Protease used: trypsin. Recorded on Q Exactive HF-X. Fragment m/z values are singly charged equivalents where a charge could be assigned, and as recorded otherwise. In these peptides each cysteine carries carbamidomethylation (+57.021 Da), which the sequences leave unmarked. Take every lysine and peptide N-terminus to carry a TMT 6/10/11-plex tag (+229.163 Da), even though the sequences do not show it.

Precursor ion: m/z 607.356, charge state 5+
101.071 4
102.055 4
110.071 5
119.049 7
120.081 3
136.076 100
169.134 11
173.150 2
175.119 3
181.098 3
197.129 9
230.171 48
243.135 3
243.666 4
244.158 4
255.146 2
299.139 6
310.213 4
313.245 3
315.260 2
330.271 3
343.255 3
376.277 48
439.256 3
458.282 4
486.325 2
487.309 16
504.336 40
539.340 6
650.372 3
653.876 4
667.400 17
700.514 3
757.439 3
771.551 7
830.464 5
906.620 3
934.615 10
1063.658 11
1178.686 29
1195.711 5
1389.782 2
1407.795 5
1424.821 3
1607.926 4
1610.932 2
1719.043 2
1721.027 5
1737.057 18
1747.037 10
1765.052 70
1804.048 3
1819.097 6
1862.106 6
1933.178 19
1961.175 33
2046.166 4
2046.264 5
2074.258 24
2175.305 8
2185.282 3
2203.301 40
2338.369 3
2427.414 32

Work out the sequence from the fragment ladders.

The 5+ precursor ion, m/z 607.356, has neutral mass 3031.744 Da.

Here is the y series, read from the C-terminus and starting from water plus a proton (19.018):
y1 376.277: +357.259 = K(+229.16)
y2 504.336: +128.059 = Q
y3 667.400: +163.064 = Y
y4 830.464: +163.064 = Y
From the last y ion up to MH+: 2202.29 = a gap, not read here

b ions in order from the N-terminus, measured from a proton (1.007):
b1 343.255: +342.248 = L/I with the terminal +229.16
b2 700.514: +357.259 = K(+229.16)
b3 771.551: +71.037 = A
b4 934.615: +163.064 = Y
b5 1063.658: +129.043 = E
b6 1178.686: +115.028 = D
b8 1407.795: +229.109 = a gap consistent with Q + T
b9 1765.052: +357.257 = K(+229.16)
b10 1862.106: +97.054 = P
b11 1961.175: +99.069 = V
b12 2074.258: +113.083 = L/I
b13 2203.301: +129.043 = E

Putting the steps together: LKAYED[229.109 Da]KPVLEYYQK. This is not a full sequence. Mass does not tell L from I, so L stands for either.

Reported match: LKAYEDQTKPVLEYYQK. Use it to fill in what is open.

229.109 Da is QT, whose residues add up to 229.106.
The peptide's calculated mass is 3031.741 Da.

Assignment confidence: 99%
Fragment annotation: y1 at 376.277 | y2 at 504.336 | y3 at 667.400 | y4 at 830.464 | b1 at 343.255 | b2 at 700.514 | b3 at 771.551 | b4 at 934.615 | b5 at 1063.658 | b6 at 1178.686 | b7(2+) at 653.876 | b8 at 1407.795 | b9 at 1765.052 | b10 at 1862.106 | b11 at 1961.175 | b12 at 2074.258 | b13 at 2203.301 | y2-H2O at 486.325 | y2-NH3 at 487.309 | y2-NH3(2+) at 244.158 | y3-NH3 at 650.372 | b8-H2O at 1389.782 | b9-H2O at 1747.037 | b13-H2O at 2185.282 | a1 at 315.260 | a4 at 906.620 | a9 at 1737.057 | a11 at 1933.178 | a12 at 2046.264 | a13 at 2175.305 | int(PV-CO) at 169.134 | int(PV) at 197.129 | int(LE) at 243.135 | int(PVL) at 310.213 | int(PVLE) at 439.256 | immonium Q at 101.071 | immonium E at 102.055 | immonium Y at 136.076 | intact tag at 230.171